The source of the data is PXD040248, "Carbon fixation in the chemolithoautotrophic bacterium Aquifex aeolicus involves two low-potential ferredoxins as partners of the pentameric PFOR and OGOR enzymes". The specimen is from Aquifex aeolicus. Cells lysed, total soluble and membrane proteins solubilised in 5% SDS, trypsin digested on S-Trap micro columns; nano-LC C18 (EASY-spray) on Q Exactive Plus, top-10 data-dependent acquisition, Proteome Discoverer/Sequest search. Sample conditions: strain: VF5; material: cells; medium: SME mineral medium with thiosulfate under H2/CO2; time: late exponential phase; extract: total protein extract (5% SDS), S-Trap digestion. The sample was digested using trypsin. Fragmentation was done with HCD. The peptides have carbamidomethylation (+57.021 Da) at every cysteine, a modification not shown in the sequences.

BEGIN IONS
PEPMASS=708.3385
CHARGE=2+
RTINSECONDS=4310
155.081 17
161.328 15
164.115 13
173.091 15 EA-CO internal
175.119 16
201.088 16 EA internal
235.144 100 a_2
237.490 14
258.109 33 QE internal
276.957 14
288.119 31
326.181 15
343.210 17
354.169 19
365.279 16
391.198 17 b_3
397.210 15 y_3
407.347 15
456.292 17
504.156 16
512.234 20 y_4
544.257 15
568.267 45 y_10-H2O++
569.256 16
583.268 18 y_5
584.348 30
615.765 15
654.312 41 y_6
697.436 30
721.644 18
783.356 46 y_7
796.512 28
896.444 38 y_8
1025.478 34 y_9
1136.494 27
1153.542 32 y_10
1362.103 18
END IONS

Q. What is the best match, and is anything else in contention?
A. YVQELEAADYSK, firm

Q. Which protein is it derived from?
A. Hydrogenase large subunit (mbhL3, O66988), residues 246 to 257.